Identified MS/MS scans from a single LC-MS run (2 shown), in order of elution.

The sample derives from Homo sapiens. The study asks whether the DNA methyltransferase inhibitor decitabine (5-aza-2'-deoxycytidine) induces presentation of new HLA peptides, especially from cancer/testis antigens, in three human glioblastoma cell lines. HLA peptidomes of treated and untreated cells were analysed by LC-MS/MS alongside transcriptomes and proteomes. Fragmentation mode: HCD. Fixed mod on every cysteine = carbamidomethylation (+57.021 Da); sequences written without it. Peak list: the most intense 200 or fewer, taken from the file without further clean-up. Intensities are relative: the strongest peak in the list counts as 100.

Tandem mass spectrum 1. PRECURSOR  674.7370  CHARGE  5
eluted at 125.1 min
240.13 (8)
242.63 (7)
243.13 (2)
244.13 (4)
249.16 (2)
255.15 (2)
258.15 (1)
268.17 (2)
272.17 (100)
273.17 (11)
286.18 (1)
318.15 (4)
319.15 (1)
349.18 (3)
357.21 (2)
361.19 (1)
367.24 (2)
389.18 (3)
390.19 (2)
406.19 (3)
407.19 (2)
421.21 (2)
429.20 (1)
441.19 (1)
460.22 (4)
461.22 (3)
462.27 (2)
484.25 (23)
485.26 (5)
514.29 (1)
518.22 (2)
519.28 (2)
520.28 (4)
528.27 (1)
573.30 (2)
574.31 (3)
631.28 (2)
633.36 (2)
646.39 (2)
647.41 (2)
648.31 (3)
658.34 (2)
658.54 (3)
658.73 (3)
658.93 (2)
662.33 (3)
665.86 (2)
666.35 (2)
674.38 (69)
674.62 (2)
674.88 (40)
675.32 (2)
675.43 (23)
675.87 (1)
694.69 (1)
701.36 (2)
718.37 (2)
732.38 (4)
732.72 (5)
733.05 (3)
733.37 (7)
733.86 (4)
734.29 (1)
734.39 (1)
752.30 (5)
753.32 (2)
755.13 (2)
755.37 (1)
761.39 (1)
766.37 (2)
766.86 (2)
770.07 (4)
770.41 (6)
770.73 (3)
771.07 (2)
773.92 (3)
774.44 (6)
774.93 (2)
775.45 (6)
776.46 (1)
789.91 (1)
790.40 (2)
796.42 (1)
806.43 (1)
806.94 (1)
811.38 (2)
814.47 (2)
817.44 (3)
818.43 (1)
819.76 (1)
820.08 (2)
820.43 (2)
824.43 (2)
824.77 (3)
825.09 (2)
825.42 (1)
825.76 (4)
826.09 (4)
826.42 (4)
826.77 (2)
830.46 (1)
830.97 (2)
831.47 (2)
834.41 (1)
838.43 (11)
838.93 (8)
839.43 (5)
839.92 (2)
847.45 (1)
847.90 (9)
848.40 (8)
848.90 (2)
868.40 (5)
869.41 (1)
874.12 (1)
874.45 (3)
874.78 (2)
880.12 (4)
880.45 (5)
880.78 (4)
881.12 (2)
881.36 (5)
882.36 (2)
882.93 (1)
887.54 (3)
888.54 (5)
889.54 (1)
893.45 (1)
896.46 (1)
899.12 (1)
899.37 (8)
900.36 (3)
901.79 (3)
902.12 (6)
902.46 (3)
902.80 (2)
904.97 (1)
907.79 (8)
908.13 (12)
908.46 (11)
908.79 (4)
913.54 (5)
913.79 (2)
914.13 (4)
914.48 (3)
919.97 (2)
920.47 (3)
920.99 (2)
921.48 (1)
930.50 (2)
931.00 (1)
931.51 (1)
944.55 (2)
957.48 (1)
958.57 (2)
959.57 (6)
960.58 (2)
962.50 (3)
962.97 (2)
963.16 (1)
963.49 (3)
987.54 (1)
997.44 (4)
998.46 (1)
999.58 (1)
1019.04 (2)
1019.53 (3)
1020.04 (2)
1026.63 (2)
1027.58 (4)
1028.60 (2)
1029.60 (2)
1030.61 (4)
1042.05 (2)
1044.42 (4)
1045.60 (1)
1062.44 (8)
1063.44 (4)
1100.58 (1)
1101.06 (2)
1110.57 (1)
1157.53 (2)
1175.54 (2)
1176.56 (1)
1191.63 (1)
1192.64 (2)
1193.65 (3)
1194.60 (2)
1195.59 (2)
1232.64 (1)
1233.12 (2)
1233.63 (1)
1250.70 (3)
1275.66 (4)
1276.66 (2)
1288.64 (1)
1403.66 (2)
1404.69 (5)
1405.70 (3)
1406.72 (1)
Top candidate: EKYDTDFYILDKYPLAVRPFYTM[Oxidation]PDPR
Assignment confidence: near certain, 99%
Identified fragments: 272.17 y2 | 484.25 y4 | 273.17 y2 isotope | 838.43 y14^2 | 847.90 b13^2 | 240.13 b2-H2O | 838.93 y14^2 isotope | 1062.44 b8 | 899.37 b7 | 848.40 b13^2 isotope | 242.63 y4^2 | 733.37 y12^2 | 770.41 y19^3 isotope | 839.43 y14^2 2nd isotope | 880.45 b21^3 isotope | 485.26 y4 isotope | 752.30 b6 | 881.36 b7-H2O | 732.72 y18^3 isotope | 520.28 int(LDKY) | 732.38 y18^3 | 826.09 b20^3 isotope | 770.07 y19^3 | 914.13 b22^3 isotope | 1063.44 b8 isotope | 826.42 b20^3 2nd isotope | 244.13 int(DK) | 733.86 y12^2 isotope | 880.78 b21^3 2nd isotope | 880.12 b21^3 | 825.76 b20^3 | 1044.42 b8-H2O | 824.77 y20^3 isotope | 648.31 y10^2 | 920.47 y15^2 isotope | 733.05 y18^3 2nd isotope | 631.28 y5 | 848.90 b13^2 2nd isotope | 1175.54 b9 | 839.92 y14^2 3rd isotope | 919.97 y15^2 | 357.21 int(LDK) | 243.13 y4^2 isotope | 913.79 b22^3 | 407.19 int(KYD) | 255.15 y2-NH3 | 825.09 y20^3 2nd isotope | 882.36 b7-H2O isotope | 766.37 b12^2 | 421.21 b3 | 1403.66 b11 | 518.22 b4-H2O | 824.43 y20^3 | 1157.53 b9-H2O | 881.12 b21^3 3rd isotope | 806.94 y14-CH4SO^2 isotope | 258.15 b2 | 789.91 y13^2 | 825.42 y20^3 3rd isotope | 441.19 b7-H2O^2 | 694.69 y17^3 | 806.43 y14-CH4SO^2 | 734.29 b6-H2O

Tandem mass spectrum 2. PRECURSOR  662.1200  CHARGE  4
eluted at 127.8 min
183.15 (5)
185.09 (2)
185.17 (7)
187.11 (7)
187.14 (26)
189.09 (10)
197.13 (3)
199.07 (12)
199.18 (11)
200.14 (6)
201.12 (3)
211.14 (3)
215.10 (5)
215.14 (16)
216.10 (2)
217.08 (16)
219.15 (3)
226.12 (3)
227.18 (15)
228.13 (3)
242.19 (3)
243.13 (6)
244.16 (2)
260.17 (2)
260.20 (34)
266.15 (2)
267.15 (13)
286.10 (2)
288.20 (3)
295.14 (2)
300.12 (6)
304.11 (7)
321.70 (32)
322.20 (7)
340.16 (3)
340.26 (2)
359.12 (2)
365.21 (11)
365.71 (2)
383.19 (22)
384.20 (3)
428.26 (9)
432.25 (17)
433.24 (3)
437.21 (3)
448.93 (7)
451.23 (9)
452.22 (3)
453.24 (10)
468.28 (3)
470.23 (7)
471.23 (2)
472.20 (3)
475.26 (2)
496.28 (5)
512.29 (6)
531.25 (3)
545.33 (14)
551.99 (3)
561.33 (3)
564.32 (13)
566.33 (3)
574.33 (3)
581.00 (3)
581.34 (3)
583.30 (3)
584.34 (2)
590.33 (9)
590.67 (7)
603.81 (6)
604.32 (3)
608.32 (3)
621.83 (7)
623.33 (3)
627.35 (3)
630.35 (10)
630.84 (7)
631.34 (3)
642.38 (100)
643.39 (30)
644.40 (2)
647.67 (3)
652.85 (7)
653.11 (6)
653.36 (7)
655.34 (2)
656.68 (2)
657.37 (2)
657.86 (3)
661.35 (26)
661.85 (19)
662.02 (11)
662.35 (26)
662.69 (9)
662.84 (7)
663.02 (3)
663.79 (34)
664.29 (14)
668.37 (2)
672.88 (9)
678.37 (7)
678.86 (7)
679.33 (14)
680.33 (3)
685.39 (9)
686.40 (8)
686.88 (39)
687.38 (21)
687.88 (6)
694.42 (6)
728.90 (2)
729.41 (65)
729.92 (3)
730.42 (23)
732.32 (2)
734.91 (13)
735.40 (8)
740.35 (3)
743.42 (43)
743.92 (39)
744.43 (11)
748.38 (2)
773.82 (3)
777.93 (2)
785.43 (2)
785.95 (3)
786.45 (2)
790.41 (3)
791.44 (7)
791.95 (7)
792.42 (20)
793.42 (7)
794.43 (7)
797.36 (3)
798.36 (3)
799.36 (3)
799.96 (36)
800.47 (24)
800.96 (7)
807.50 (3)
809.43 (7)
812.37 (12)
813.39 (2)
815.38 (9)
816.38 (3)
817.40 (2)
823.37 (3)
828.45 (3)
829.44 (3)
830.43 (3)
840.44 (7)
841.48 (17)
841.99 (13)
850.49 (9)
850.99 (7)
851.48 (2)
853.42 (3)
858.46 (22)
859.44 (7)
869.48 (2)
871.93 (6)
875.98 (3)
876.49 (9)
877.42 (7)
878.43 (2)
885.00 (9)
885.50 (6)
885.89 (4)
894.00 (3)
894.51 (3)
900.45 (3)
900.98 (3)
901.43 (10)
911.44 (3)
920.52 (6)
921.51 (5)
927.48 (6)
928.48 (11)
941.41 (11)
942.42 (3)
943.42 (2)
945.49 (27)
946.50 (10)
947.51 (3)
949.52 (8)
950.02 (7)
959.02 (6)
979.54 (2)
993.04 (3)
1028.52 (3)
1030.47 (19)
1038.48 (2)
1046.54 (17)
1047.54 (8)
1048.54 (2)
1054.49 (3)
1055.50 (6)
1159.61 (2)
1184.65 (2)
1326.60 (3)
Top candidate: DVVHLDLKPQNILLTSESPLGDIK via the M+1 peak
Assignment confidence: very likely, 90%
Identified fragments: 642.38 y6 | 729.41 y7 | 743.42 b13^2 | 686.88 b12^2 | 743.92 b13^2 isotope | 799.96 b14^2 | 260.20 y2 | 321.70 y6^2 | 643.39 y6 isotope | 945.49 y9 | 187.14 int(LT-CO) | 800.47 b14^2 isotope | 730.42 y7 isotope | 383.19 int(PLGD) | 858.46 y8 | 687.38 b12^2 isotope | 792.42 b7 | 432.25 y4 | 1046.54 y10 | 841.48 b15-H2O^2 | 215.14 int(LT) | 217.08 int(SE) | 227.18 int(IL) | 679.33 b6 | 545.33 y5 | 841.99 b15-H2O^2 isotope | 734.91 b13-NH3^2 | 564.32 b5 | 199.07 int(SE-H2O) | 199.18 int(IL-CO) | 365.21 y7^2 | 928.48 y9-NH3 | 744.43 b13^2 2nd isotope | 946.50 y9 isotope | 453.24 int(PQNI) | 189.09 int(TS) | 630.35 b11^2 | 451.23 b4 | 850.49 b15^2 | 885.00 b16-H2O^2 | 1047.54 y10 isotope | 949.52 b17-H2O^2 | 794.43 b7 2nd isotope | 850.99 b15^2 isotope | 322.20 y6^2 isotope | 793.42 b7 isotope | 304.11 int(SES) | 678.37 b12-NH3^2 | 621.83 b11-NH3^2 | 950.02 b17-H2O^2 isotope | 791.95 b14-NH3^2 isotope | 187.11 a2 | 791.44 b14-NH3^2 | 678.86 b12-NH3^2 isotope | 840.44 y8-H2O | 885.50 b16-H2O^2 isotope | 927.48 y9-H2O | 920.52 b8 | 687.88 b12^2 2nd isotope | 200.14 int(NI-CO) | 183.15 int(PL-CO) | 215.10 b2 | 340.16 int(PQN) | 197.13 int(LT-H2O) | 1028.52 y10-H2O | 228.13 int(NI) | 384.20 int(PLGD) isotope | 226.12 b4^2 | 993.04 b18-H2O^2 | 242.19 y2-H2O | 894.00 b16^2 | 680.33 b6 isotope | 566.33 int(PQNIL) | 947.51 y9 2nd isotope | 211.14 int(PL) | 1159.61 y11 | 657.37 precursor-H2O^4 | 365.71 y7^2 isotope | 1184.65 b22-NH3^2 | 286.10 int(SES-H2O) | 851.48 b15^2 2nd isotope | 668.37 b18^3 | 185.09 int(SP) | 340.26 int(ILL) | 1048.54 y10 2nd isotope